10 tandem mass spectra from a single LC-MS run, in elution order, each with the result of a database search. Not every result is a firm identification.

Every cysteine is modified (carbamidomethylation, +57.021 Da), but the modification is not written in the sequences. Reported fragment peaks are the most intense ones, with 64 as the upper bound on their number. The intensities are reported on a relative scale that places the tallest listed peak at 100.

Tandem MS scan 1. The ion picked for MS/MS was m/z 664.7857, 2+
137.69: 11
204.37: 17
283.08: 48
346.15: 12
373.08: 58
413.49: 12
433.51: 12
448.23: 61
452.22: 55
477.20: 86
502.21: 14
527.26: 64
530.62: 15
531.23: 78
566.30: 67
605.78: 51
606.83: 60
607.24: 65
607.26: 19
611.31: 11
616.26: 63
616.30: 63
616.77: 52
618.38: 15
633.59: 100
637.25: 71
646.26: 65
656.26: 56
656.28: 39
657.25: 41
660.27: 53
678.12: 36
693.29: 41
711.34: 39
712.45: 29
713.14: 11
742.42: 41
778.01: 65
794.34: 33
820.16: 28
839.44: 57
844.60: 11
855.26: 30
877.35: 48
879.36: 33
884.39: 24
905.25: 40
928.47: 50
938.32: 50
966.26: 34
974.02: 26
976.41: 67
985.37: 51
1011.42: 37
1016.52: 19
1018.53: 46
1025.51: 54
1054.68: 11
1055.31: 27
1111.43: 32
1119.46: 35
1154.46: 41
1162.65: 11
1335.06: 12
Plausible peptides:
  GTGHVSSGY(ph)VER [probable]
Explained peaks:
* 452.22 = b5
* 646.26 = y4
* 656.28 = precursor-NH3^2
* 877.35 = y7
* 976.41 = y8
* 1154.46 = b11

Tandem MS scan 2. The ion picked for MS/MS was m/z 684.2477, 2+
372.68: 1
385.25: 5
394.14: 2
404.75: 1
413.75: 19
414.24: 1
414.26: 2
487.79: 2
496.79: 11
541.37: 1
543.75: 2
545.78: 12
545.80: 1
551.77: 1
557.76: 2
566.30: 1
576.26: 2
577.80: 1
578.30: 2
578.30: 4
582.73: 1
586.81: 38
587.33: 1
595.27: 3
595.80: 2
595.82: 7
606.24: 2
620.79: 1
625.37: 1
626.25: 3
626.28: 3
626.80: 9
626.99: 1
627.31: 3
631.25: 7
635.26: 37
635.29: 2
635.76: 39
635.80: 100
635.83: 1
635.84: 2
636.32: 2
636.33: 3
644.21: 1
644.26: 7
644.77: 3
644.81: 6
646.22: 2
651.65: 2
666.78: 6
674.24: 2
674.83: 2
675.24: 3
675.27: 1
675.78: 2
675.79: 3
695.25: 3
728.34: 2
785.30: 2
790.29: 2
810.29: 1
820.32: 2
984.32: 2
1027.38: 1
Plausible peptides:
  S(ph)RSFDY(ph)NYR [uncertain]
  SRS(ph)FDY(ph)NYR [outside chance]
Too few site-determining ions to place the modification firmly.
Explained peaks for the leading candidate:
* 635.26 = precursor-H3PO4^2
* 635.76 = precursor-H3PO4^2 13C
* 675.24 = precursor-H2O^2
* 695.25 = y4
* 810.29 = y5

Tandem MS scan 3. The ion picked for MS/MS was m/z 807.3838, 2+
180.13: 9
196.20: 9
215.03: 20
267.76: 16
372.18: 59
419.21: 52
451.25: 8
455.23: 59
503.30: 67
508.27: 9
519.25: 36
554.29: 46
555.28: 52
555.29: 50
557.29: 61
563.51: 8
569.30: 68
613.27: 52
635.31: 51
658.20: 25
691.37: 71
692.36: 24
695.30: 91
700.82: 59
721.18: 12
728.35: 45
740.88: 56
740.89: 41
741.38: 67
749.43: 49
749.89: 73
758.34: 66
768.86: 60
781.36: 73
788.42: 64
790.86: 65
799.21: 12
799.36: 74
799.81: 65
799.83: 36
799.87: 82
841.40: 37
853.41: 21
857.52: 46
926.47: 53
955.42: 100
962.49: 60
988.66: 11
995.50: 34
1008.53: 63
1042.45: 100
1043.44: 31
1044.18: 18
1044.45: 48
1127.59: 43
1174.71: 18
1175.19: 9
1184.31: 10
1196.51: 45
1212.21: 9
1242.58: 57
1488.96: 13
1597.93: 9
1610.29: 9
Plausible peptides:
  VNGTTVSS(ph)PSTSLQR [uncertain]
  VNGTT(ph)VSSPSTSLQR [outside chance]
  VNGT(ph)TVSSPSTSLQR [outside chance]
  VNGTTVS(ph)SPSTSLQR [outside chance]
Too few site-determining ions to place the modification firmly.
Explained peaks for the leading candidate:
* 372.18 = b4
* 455.23 = b5-H2O
* 503.30 = y4
* 554.29 = b6-H2O
* 555.28 = b6-NH3
* 613.27 = y11-NH3^2
* 691.37 = y6
* 700.82 = y13^2
* 728.35 = b8-H3PO4
* 788.42 = y7
* 955.42 = y8
* 1042.45 = y9
* 1242.58 = y11

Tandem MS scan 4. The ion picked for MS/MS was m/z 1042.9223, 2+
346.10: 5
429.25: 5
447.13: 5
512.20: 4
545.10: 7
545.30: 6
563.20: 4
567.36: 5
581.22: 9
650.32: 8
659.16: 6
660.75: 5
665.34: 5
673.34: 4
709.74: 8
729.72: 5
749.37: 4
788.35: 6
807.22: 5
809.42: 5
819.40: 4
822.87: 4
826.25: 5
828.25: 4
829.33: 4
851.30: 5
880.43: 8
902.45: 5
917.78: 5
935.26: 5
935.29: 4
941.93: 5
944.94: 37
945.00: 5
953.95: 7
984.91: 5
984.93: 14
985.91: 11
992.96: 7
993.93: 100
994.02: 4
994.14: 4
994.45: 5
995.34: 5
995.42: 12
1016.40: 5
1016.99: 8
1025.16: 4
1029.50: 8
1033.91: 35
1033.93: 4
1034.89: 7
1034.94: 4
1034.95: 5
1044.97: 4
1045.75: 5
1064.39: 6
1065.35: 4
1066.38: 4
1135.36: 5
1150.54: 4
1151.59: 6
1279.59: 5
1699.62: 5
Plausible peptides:
  S(ph)RTSS(ph)FTEQLDEGTPNR [outside chance]
  S(ph)RTS(ph)SFTEQLDEGTPNR [outside chance]
  SRTS(ph)S(ph)FTEQLDEGTPNR [outside chance]
  S(ph)RT(ph)SSFTEQLDEGTPNR [outside chance]
Too few site-determining ions to place the modification firmly.
Explained peaks for the leading candidate:
* 512.20 = b4
* 581.22 = b5-H3PO4
* 673.34 = y6
* 788.35 = y7
* 826.25 = b6
* 829.33 = b7-H3PO4
* 993.93 = precursor-H3PO4^2
* 1029.50 = y9
* 1033.91 = precursor-H2O^2
* 1699.62 = b14

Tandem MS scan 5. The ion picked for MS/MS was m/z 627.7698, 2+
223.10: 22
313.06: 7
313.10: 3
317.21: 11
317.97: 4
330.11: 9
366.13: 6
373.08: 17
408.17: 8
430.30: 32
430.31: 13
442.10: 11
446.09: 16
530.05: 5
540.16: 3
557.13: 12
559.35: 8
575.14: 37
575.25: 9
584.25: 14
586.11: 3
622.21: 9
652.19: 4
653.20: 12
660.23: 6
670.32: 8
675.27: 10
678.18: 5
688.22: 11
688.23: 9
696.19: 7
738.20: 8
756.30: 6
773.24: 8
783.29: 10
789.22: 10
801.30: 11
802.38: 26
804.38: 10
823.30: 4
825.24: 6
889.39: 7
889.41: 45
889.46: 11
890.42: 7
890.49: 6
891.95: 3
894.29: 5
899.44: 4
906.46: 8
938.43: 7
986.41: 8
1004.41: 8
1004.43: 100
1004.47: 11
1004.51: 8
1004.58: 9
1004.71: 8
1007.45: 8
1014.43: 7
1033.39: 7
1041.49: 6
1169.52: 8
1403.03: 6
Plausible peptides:
  SYDSY(ph)EILGK [secure]
Explained peaks:
* 223.10 = a2
* 317.21 = y3
* 366.13 = b3
* 373.08 = Y(ph)E internal
* 430.30 = y4
* 446.09 = DSY(ph) internal
* 559.35 = y5
* 575.14 = DSY(ph)E internal
* 575.25 = y9-H2O^2
* 584.25 = y9^2
* 678.18 = b5-H2O
* 696.19 = b5
* 802.38 = y6
* 825.24 = b6
* 889.41 = y7
* 986.41 = y8-H2O
* 1004.43 = y8
* 1033.39 = b8-H2O

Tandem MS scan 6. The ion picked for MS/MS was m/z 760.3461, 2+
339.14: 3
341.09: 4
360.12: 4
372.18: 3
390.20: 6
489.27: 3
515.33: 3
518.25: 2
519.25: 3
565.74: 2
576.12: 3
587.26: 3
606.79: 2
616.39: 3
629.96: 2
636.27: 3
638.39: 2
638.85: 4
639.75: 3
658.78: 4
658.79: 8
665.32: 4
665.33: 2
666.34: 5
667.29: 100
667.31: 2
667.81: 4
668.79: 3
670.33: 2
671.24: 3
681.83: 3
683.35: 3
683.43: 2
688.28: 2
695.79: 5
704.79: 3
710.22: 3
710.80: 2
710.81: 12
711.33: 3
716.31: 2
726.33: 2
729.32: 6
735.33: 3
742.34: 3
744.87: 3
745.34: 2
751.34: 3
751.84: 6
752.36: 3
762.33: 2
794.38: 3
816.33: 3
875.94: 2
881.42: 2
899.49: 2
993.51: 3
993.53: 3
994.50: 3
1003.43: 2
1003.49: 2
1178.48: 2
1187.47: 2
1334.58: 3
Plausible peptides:
  VSPY(ph)LSQFQQDK [probable]
Explained peaks:
* 341.09 = PY(ph) internal
* 372.18 = y3-H2O
* 390.20 = y3
* 518.25 = y4
* 658.78 = y10-NH3^2
* 665.33 = y5
* 667.29 = y10^2
* 710.81 = y11^2
* 751.34 = precursor-H2O^2
* 751.84 = precursor-NH3^2
* 816.33 = PY(ph)LSQF internal
* 993.51 = y8

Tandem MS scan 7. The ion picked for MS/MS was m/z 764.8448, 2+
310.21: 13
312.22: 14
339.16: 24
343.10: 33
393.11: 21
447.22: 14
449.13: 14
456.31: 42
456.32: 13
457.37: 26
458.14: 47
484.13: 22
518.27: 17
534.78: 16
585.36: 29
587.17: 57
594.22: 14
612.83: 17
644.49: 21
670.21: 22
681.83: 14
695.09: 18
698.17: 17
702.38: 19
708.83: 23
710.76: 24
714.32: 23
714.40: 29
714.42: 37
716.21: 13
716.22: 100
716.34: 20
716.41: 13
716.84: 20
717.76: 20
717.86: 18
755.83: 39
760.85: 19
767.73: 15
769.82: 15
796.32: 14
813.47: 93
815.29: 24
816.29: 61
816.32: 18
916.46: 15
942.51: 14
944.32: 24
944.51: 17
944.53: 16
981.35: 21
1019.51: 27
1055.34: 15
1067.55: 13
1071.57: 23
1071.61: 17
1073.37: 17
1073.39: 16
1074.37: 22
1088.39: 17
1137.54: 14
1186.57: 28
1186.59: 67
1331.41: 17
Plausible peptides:
  VY(ph)DEEVEEPVLK [secure]
Explained peaks:
* 310.21 = PVL internal
* 343.10 = b2
* 456.32 = y4
* 458.14 = b3
* 585.36 = y5
* 587.17 = b4
* 714.40 = y6
* 716.22 = b5
* 755.83 = precursor-H2O^2
* 813.47 = y7
* 815.29 = b6
* 942.51 = y8
* 944.32 = b7
* 1071.57 = y9
* 1073.37 = b8
* 1074.37 = b8 13C
* 1186.59 = y10

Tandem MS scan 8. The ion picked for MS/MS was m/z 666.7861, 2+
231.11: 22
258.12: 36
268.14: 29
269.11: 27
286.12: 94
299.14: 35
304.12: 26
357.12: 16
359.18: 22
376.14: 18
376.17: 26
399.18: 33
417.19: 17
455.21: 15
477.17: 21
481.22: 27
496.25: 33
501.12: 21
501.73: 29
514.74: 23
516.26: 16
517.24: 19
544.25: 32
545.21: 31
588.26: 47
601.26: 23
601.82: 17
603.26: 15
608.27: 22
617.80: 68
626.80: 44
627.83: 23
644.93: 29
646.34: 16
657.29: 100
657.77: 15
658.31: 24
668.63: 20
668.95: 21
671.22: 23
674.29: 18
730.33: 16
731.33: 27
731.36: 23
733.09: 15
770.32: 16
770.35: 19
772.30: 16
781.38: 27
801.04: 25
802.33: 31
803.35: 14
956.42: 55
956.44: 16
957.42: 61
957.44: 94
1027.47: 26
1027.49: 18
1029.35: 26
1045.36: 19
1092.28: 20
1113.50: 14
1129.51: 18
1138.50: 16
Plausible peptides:
  (pyro)-QREFEEY(ph)IR [probable]
Explained peaks:
* 268.14 = b2
* 516.26 = a4
* 544.25 = b4
* 617.80 = precursor-H3PO4^2
* 657.77 = precursor-H2O^2
* 772.30 = y5-NH3
* 802.33 = b6
* 1045.36 = b7

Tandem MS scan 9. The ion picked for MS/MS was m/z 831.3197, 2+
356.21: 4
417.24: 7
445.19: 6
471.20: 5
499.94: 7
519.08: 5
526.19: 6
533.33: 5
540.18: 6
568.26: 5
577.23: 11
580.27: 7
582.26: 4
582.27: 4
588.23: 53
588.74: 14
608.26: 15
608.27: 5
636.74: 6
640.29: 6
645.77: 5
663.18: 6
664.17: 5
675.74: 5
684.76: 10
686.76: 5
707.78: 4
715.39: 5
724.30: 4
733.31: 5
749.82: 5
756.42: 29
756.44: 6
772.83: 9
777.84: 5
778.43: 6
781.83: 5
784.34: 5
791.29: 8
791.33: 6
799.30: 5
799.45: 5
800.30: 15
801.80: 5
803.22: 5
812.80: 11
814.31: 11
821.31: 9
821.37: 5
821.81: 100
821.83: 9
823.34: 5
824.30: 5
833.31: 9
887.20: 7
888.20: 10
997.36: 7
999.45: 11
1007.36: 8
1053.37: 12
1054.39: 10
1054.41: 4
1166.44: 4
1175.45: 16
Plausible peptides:
  (pyro)-QM(ox)LDPANY(ph)GTGMER [uncertain]
Explained peaks:
* 588.23 = y10^2
* 636.74 = y11-H2O^2
* 1007.36 = y8
* 1175.45 = y10

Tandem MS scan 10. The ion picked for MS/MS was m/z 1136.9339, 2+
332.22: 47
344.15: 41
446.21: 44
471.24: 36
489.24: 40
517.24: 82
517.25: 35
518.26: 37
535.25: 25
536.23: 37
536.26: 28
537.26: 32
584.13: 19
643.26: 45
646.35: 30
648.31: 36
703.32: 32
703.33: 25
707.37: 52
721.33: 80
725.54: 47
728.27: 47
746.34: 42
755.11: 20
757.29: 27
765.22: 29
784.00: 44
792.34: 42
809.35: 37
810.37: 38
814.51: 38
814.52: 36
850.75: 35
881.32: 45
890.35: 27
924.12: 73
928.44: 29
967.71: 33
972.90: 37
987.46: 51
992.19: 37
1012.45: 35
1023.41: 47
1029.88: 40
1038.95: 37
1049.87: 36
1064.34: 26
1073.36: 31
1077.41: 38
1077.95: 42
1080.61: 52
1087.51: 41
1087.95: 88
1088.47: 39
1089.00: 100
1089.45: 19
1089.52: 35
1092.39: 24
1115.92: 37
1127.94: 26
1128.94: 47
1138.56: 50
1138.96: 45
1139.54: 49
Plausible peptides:
  NTFTAWSDEES(ph)DYEIDDR [probable]
Explained peaks:
* 446.21 = b4-H2O
* 517.24 = b5-H2O
* 518.26 = y4
* 535.25 = b5
* 703.32 = b6-H2O
* 721.33 = b6
* 792.34 = y6-H2O
* 810.37 = y6
* 1087.95 = precursor-H3PO4^2
* 1092.39 = y8
* 1127.94 = precursor-H2O^2

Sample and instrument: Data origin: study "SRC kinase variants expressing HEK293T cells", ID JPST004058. The sample is from Homo sapiens. Protease used: trypsin.